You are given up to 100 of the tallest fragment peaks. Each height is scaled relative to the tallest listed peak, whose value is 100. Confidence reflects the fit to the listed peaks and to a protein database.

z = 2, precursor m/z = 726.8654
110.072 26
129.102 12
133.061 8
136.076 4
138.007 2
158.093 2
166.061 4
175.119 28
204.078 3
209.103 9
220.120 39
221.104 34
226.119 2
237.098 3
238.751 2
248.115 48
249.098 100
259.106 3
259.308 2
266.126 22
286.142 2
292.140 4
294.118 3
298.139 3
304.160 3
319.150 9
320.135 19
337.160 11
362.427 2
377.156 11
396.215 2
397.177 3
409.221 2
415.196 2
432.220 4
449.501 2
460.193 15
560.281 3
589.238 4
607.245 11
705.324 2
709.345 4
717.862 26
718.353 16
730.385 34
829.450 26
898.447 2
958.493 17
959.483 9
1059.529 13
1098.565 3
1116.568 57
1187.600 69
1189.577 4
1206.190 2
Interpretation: QHAGTEVGLQQER
Probability: 99%
PTMs: none | Theoretical neutral mass: 1451.7117 Da | Bonds covered: 10 of 12 | Organism: Neurospora crassa | Neutral mass: 1451.716 Da | Residues whose order the peaks leave open: Q1-H2, G8-L9
Marked peaks: 110.072 imm H, 158.093 y1-NH3, 175.119 y1, 209.103 int HA, 248.115 b2-H2O, 249.098 b2-NH3, 266.126 b2, 286.142 int EVG, 304.160 y2, 319.150 b3-H2O, 320.135 b3-NH3, 337.160 b3, 377.156 b4-NH3, 415.196 y3-NH3, 432.220 y3, 560.281 y4, 607.245 b6-NH3, 705.324 b7-H2O, 717.862 p-H2O 2+, 718.353 p-NH3 2+, 730.385 y6, 829.450 y7, 958.493 y8, 1059.529 y9, 1098.565 y10-H2O, 1116.568 y10, 1187.600 y11

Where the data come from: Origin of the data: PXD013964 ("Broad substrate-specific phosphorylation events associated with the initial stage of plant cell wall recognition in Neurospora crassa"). The sample was taken from Neurospora crassa. Sample conditions: strain: FGSC 2489; genotype: wild type; medium: Vogel's salts, pre-grown on 2% sucrose; treatment: D-galacturonic acid + L-rhamnose; dose: 1 mM each; time: 2 minute. Protease used: trypsin. Measured on Q Exactive.